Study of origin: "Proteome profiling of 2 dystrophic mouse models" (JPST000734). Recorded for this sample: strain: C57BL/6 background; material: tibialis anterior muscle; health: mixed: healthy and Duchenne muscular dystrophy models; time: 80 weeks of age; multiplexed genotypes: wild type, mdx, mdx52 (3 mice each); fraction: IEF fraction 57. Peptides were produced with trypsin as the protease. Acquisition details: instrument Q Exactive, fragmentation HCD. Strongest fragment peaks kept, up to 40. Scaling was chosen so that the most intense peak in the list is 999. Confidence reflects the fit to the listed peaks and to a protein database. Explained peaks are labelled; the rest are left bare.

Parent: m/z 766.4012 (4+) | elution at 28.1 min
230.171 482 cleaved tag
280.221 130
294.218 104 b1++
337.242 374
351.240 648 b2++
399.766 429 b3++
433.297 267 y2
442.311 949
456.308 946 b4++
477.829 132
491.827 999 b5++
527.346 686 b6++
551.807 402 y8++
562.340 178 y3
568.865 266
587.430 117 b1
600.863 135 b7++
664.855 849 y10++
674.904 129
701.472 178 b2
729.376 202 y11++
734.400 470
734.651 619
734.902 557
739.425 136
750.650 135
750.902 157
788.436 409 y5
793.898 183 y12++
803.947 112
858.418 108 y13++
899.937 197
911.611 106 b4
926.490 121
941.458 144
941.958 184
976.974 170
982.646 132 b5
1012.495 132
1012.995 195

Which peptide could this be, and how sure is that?
(+229.16)-K(+229.16)NPLAAM(+15.99)M(+15.99)EEEPESARPEEGK(+229.16), firm

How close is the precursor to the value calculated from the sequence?
Theory gives m/z 766.3990; the error is then +2.9 ppm.

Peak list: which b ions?
b1, b2, b3, b4, b5, b6 and b7.

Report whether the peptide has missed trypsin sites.
Yes, 1; the enzyme did not cut after K1.